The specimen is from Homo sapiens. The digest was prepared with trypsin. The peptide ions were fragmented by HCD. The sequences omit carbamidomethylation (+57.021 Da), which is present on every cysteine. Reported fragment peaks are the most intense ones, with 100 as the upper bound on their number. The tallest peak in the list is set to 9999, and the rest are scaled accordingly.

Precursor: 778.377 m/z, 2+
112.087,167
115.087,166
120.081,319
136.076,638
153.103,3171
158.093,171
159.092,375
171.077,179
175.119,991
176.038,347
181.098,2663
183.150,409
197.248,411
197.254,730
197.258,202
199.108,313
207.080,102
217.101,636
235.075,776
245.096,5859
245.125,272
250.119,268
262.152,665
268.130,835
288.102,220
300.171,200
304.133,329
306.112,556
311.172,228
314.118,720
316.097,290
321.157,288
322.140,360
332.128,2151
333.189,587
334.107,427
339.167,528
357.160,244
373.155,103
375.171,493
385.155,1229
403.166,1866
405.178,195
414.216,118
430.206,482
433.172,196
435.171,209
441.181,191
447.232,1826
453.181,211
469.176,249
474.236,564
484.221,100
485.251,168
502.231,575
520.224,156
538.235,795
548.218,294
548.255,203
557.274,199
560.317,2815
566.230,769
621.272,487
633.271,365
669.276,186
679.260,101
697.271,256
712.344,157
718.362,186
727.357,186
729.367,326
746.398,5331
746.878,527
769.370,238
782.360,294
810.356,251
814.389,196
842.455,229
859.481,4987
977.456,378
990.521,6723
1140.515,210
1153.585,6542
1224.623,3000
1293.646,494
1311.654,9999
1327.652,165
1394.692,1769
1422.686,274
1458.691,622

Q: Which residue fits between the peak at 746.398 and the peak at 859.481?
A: The match is leucine or isoleucine (L/I): gap 113.083, residue mass 113.084.

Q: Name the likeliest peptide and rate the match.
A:
1. PM[Oxidation]SAYMLWLNASR, secure, 99%

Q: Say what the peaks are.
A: 1311.65 = y11 | 990.52 = y8 | 1153.59 = y9 | 245.10 = b2 | 746.40 = y6 | 859.48 = y7 | 1224.62 = y10 | 560.32 = y5 | 181.10 = b2-CH4SO | 332.13 = b3 | 403.17 = b4 | 447.23 = y4 | 1394.69 = y12-CH4SO | 385.16 = b4-H2O | 175.12 = y1 | 268.13 = b3-CH4SO | 538.24 = a5 | 235.08 = int. M[Oxidation]S | 566.23 = b5 | 314.12 = b3-H2O | 262.15 = y2 | 136.08 = imm(Y) | 217.10 = a2 | 1458.69 = y12 | 333.19 = y3 | 502.23 = b5-CH4SO | 306.11 = int. M[Oxidation]SA | 339.17 = b4-CH4SO | 1293.65 = y11-H2O | 375.17 = a4 | 430.21 = y4-NH3 | 159.09 = imm(W) | 633.27 = b6-CH4SO | 322.14 = int. SAY | 304.13 = a3 | 729.37 = y6-NH3 | 782.36 = a7 | 548.22 = b5-H2O | 245.13 = y2-NH3 | 697.27 = b6 | 810.36 = b7 | 469.18 = int. M[Oxidation]SAY | 769.37 = prec-H2O(2+) | 842.46 = y7-NH3 | 288.10 = int. M[Oxidation]SA-H2O | 453.18 = int. SAYM | 300.17 = int. LW | 669.28 = a6 | 158.09 = y1-NH3 | 485.25 = int. WLNA | 112.09 = imm(R-NH3) | 414.22 = int. WLN | 207.08 = int. M[Oxidation]S-CO | 679.26 = b6-H2O

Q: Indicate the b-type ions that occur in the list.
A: b2, b3, b4, b5, b6 and b7.